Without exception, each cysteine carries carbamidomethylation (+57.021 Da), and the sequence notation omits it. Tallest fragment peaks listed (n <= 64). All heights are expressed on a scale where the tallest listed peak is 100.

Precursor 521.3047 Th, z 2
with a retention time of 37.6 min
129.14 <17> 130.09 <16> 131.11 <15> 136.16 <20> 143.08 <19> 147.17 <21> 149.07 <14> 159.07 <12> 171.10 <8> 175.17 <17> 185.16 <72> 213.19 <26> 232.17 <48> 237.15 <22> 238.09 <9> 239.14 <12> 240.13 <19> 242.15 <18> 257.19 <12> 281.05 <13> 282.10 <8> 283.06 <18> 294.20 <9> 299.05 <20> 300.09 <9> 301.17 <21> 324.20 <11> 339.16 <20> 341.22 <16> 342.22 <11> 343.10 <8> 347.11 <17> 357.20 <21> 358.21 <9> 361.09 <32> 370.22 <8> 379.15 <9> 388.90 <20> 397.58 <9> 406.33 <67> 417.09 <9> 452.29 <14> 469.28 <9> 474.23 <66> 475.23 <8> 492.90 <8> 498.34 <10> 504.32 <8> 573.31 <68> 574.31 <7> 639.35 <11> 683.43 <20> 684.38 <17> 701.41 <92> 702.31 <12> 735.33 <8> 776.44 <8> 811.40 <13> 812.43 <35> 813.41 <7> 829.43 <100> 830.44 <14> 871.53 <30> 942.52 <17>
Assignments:
y1 +R	175.17
y2 +G	232.17
y3 +E	361.09
y4 +L	474.23
y5 +V	573.31
y6 +Q	701.41
y7 +Q	829.43
y8 +L	942.52
b2 +VL	213.19
b3 +Q	341.22
b4 +Q	469.28
y7-H2O	811.40
y7-NH3	812.43
y7-H2O++	406.33
b3-NH3	324.20
b4-NH3	452.29
a2	185.16
y4 isotope	475.23
y5 isotope	574.31
y6 isotope	702.31
y7-NH3 isotope	813.41
y7 isotope	830.44
Best hit: VLQQVLEGR - 0.99
Mods: none
Formula: C45H80N14O14
Precursor error: -2.9 ppm
Matched intensity: 56%
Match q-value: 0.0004
Source protein: Gasdermin-E (GSDME, O60443)
Order not shown by the fragments: none

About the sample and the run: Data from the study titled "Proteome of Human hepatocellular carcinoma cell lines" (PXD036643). The sample is from Homo sapiens. Experimental condition: run type: fraction series; strain: HCCLM3; material: cultured cells; health: hepatocellular carcinoma; medium: DMEM with 10% fetal bovine serum; extract: whole-cell lysate tryptic peptides, high-pH reversed-phase fractionated; fraction: 5. The peptides result from digestion with trypsin. Fragmentation: HCD; instrument: Q Exactive HF. Low-resolution MS/MS; allow 0.5 m/z on fragment masses.